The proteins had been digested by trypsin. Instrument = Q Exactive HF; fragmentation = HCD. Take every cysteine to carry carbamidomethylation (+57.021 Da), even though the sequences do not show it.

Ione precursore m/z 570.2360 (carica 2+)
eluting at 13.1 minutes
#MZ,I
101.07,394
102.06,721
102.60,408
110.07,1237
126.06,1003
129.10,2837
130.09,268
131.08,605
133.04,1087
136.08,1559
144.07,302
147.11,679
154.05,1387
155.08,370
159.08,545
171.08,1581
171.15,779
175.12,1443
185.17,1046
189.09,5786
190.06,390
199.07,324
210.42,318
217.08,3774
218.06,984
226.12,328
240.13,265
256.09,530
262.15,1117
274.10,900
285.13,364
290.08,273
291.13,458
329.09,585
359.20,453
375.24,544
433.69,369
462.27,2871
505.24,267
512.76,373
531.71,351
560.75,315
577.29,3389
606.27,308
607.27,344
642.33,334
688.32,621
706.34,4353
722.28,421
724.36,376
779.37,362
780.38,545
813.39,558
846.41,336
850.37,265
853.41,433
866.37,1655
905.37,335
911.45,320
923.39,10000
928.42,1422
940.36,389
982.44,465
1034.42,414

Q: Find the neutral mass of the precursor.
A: 1138.457 Da, obtained as 2 × (m/z − 1.00728).

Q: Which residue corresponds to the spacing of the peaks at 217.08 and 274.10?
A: The gap amounts to 57.02; the matching residue is glycine (G) at residue mass 57.02.

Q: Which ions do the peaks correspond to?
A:
- immonium E, 102.06
- immonium C(cam), 133.04
- y1, 175.12
- a2, 189.09
- int GC-CO, 190.06
- b2-H2O, 199.07
- b2, 217.08
- int GC, 218.06
- b3-H2O, 256.09
- y2, 262.15
- b3, 274.10
- int CE, 290.08
- y3, 375.24
- y7++, 433.69
- y4, 462.27
- y5, 577.29
- y6-H2O, 688.32
- y6, 706.34
- y7, 866.37
- y8-H2O, 905.37
- y8, 923.39
- y9-H2O, 1034.42

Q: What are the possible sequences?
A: SEGCEDSLSR
Chance of being right: 0.99